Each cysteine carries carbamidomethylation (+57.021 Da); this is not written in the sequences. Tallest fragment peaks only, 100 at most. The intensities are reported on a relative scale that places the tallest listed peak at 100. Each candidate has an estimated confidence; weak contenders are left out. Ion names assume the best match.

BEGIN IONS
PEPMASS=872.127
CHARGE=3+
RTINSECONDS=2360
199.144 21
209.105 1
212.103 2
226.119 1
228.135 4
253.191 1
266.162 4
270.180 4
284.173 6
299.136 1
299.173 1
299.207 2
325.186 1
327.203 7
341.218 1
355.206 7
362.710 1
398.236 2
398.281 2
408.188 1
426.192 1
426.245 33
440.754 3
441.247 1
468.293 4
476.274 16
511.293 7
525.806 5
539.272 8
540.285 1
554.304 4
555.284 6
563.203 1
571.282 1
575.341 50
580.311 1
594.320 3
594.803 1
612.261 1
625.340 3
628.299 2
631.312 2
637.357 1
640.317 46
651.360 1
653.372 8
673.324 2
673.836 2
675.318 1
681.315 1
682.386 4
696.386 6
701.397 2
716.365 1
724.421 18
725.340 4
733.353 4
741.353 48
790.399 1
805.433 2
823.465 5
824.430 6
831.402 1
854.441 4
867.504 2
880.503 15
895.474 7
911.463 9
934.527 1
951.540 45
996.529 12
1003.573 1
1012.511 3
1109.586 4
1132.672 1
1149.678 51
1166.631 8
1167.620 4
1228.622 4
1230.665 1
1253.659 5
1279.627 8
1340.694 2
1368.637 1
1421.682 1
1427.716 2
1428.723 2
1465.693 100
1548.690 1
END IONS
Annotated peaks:
ion	m/z
y2	284.173
y3	355.206
y4	468.293
y6	653.372
y7	724.421
y7 2+	362.710
y9	880.503
y9 2+	440.754
y10	951.540
y10 2+	476.274
y11 2+	525.806
y12	1149.678
y12 2+	575.341
b12	1465.693
b12 2+	733.353
y2-H2O	266.162
y10-NH3	934.527
VV internal	199.144
AH internal	209.105
PQ internal	226.119
VAG internal	228.135
VVA internal	270.180
NAL internal	299.173
VVAG internal	327.203
Hits:
#1 [+42.0106]-EFTPQMQAAYQKVVAGVANALAHK: 0.90
Chemical formula: C117H184N32O34S | Theoretical neutral mass: 2613.3373 Da | Source protein: Hemoglobin subunit delta (HBD, P02042) | Taxon: Homo sapiens | Order taken from the database: E1-K12, G16-V17, N19-A20, H23-K24

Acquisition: organism=Homo sapiens. The sample: material: colon mucosa biopsy; clinical group: rheumatoid arthritis, gastrointestinal healthy; method: label-free LC-MS/MS, Q Exactive Plus, positive DDA. The proteins had been digested by trypsin. The spectra were recorded with HCD fragmentation.